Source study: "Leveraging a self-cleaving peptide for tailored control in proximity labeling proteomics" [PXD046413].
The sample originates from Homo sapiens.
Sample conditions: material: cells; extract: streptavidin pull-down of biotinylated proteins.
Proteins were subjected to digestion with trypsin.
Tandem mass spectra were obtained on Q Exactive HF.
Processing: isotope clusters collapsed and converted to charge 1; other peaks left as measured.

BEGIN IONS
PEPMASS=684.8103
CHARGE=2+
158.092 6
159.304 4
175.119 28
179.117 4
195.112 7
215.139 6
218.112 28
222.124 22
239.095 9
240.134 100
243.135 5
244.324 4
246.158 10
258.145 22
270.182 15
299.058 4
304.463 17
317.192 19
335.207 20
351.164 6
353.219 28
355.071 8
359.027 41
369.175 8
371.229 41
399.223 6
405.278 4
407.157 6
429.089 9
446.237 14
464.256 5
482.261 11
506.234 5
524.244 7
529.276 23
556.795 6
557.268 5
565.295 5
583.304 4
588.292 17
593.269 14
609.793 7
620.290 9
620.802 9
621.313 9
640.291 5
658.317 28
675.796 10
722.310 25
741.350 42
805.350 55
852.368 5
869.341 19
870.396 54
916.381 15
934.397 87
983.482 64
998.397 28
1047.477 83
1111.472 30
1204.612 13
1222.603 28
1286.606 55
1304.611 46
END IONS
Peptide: EKLEM[Oxidation]EM[Oxidation]EAAR
How sure: very strong
Modifications: oxidation on M5 and oxidation on M7
Elemental formula: C54H93N15O22S2
Calculated mass: 1367.6061 Da
Share of listed intensity explained: 53%
Cleavages seen: 10 of 10
Protein: Non-POU domain-containing octamer-binding protein (NONO, Q15233)
Residues: 294-304
Measured neutral mass: 1367.606 Da
Order not fixed by the main ion series: none
Fragment matches: 175.119 is y_1, 246.158 is y_2, 317.192 is y_3, 446.237 is y_4, 593.269 is y_5, 722.310 is y_6, 869.341 is y_7, 998.397 is y_8, 1111.472 is y_9, 620.290 is y_10^2, 258.145 is b_2, 371.229 is b_3, 158.092 is y_1-NH3, 529.276 is y_5-CH4SO, 658.317 is y_6-CH4SO, 805.350 is y_7-CH4SO, 934.397 is y_8-CH4SO, 1047.477 is y_9-CH4SO, 588.292 is y_10-CH4SO^2, 240.134 is b_2-H2O, 353.219 is b_3-H2O, 482.261 is b_4-H2O, 583.304 is b_5-CH4SO, 675.796 is p-H2O^2